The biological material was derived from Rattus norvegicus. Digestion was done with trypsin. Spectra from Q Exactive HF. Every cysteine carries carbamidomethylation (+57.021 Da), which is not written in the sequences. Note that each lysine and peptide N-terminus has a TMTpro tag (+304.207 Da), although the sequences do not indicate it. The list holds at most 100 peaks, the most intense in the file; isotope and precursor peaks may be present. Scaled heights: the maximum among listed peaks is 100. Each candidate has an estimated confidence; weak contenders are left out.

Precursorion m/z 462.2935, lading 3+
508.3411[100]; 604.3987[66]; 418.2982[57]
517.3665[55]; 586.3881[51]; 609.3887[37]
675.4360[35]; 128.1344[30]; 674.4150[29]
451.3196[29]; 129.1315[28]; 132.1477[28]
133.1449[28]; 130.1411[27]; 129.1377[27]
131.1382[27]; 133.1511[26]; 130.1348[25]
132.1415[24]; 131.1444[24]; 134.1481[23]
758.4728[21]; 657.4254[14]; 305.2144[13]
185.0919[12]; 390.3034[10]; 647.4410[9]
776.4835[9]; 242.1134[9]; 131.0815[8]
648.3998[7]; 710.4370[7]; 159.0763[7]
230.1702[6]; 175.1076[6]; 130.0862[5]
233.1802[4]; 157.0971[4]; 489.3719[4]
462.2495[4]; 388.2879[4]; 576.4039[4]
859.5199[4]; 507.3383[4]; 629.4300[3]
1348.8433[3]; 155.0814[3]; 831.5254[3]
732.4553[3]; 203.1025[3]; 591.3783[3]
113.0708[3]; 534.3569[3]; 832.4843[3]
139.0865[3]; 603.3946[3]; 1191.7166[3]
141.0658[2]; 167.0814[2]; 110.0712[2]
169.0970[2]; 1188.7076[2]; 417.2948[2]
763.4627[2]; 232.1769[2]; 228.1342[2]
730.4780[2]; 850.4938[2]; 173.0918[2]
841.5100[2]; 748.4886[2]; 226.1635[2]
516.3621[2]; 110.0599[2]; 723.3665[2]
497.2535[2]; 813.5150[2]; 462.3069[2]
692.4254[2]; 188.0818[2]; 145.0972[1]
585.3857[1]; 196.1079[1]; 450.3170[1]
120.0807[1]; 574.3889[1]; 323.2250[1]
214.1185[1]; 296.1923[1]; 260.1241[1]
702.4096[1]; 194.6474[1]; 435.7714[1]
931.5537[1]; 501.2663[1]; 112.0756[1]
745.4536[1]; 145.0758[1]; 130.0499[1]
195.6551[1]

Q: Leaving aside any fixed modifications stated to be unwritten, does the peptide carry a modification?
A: No, there is none to report.

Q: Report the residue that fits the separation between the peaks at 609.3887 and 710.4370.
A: For a gap of 101.0483, the match is threonine (T), with residue mass 101.0477.

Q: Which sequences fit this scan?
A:
1) LVSATTGK, probability 0.99

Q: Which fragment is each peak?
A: reporter at 128.1344 | reporter at 129.1315 | reporter at 129.1377 | reporter at 130.1348 | reporter at 130.1411 | int SA-CO at 131.0815 | reporter at 131.1382 | reporter at 131.1444 | reporter at 132.1415 | reporter at 132.1477 | reporter at 133.1449 | reporter at 133.1511 | reporter at 134.1481 | int SA-H2O at 141.0658 | int AT-CO at 145.0972 | int AT-H2O at 155.0814 | int SA at 159.0763 | int AT at 173.0918 | int TT-CO at 175.1076 | int TT-H2O at 185.0919 | int TT at 203.1025 | y1 2+ at 226.1635 | int SAT-H2O at 242.1134 | int SAT at 260.1241 | y3-H2O 2+ at 296.1923 | tag ion at 305.2144 | a1 at 390.3034 | b1 at 418.2982 | y1 at 451.3196 | a2 at 489.3719 | y2 at 508.3411 | b2 at 517.3665 | a3 at 576.4039 | b3-H2O at 586.3881 | y3-H2O at 591.3783 | b3 at 604.3987 | y3 at 609.3887 | a4 at 647.4410 | b4-H2O at 657.4254 | b4 at 675.4360 | y4-H2O at 692.4254 | y4 at 710.4370 | a5 at 748.4886 | b5-H2O at 758.4728 | y5-H2O at 763.4627 | b5 at 776.4835 | y6-H2O at 850.4938 | b6-H2O at 859.5199

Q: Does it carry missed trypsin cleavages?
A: None.